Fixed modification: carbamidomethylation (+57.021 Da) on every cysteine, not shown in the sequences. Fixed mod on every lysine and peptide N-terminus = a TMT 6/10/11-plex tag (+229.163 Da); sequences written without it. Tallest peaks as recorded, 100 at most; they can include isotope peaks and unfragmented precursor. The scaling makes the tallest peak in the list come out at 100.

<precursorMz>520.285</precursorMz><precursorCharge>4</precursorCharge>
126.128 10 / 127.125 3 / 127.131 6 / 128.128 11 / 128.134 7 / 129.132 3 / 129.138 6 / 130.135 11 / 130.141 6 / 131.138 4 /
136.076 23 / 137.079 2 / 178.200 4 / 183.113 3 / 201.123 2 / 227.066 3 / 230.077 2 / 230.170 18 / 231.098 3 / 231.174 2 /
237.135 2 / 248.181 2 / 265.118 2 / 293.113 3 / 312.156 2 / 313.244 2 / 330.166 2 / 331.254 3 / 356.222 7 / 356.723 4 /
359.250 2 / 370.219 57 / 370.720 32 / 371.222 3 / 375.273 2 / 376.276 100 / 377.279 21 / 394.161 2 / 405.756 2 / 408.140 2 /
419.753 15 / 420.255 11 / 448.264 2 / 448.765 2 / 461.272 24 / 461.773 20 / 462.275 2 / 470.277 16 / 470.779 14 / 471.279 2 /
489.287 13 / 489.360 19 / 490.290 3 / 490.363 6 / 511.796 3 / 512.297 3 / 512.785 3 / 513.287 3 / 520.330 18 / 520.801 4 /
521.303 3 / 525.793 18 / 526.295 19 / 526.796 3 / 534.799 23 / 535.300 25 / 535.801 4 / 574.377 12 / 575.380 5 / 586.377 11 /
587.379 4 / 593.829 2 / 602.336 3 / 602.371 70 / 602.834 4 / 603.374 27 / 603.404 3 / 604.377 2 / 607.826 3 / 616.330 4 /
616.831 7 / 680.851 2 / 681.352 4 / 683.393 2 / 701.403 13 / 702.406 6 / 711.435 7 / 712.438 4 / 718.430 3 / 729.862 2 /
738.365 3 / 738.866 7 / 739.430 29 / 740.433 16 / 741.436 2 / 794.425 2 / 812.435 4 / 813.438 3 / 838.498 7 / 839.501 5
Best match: TTGLHVTEYEDNLK
Chance of being right: 0.99
Formula: C86[13C]8H150N20[15N]2O30 | Theoretical neutral mass: 2077.1097 Da | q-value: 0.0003 | Taxon: Mus musculus | Neutral mass: 2077.111 Da
Assignments: y1 at 376.276; b4 at 602.371; b5^2+ at 370.219; b5^2+ isotope at 370.720; b5 at 739.430; b4 isotope at 603.374; b8^2+ isotope at 535.300; b7-H2O^2+ at 461.272; imm. Y at 136.076; b8^2+ at 534.799; y1 isotope at 377.279; b7-H2O^2+ isotope at 461.773; y2 at 489.360; b8-H2O^2+ isotope at 526.295; intact tag at 230.170; b8-H2O^2+ at 525.793; b5 isotope at 740.433; b7^2+ at 470.277; b6^2+ at 419.753; b7^2+ isotope at 470.779; y4-NH3 at 701.403; b3 at 489.287; a4 at 574.377; reporter at 130.135; reporter at 128.128; b6^2+ isotope at 420.255; y3-NH3 at 586.377; reporter at 126.128; b6 at 838.498; a5 at 711.435; reporter at 128.134; b9^2+ isotope at 616.831; y4-NH3 isotope at 702.406; y2 isotope at 490.363; reporter at 127.131; reporter at 129.138; reporter at 130.141; b6 isotope at 839.501; a4 isotope at 575.380; b9^2+ at 616.330; y3-NH3 isotope at 587.379; b8^2+ 2nd isotope at 535.801; a5 isotope at 712.438; reporter at 131.138; y3 at 603.404; y4 at 718.430; reporter at 129.132; b5^2+ 2nd isotope at 371.222; reporter at 127.125; b11^2+ at 738.365; b3 isotope at 490.290; internal TE at 231.098; b8-H2O^2+ 2nd isotope at 526.796; internal EY at 293.113; internal VT-H2O at 183.113; internal DN at 230.077; b7-H2O^2+ 2nd isotope at 462.275; internal YED at 408.140; internal VTE at 330.166; imm. Y isotope at 137.079; internal TEY at 394.161; b7^2+ 2nd isotope at 471.279; internal EY-CO at 265.118; internal HV at 237.135; internal VT at 201.123; b5 2nd isotope at 741.436; b4 2nd isotope at 604.377; y1-NH3 at 359.250; internal VTE-H2O at 312.156; b10^2+ at 680.851; intact tag isotope at 231.174

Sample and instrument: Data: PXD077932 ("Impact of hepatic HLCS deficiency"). Sample organism: Mus musculus. Experimental condition: run type: fraction series; material: liver; genotype: Hlcs floxed; time: 24 h fasted; tmt mix: eGFP-injected control and iCre-injected Hlcs liver knockout; fraction: 14. Protease: trypsin. These are HCD spectra acquired on Orbitrap Fusion Lumos.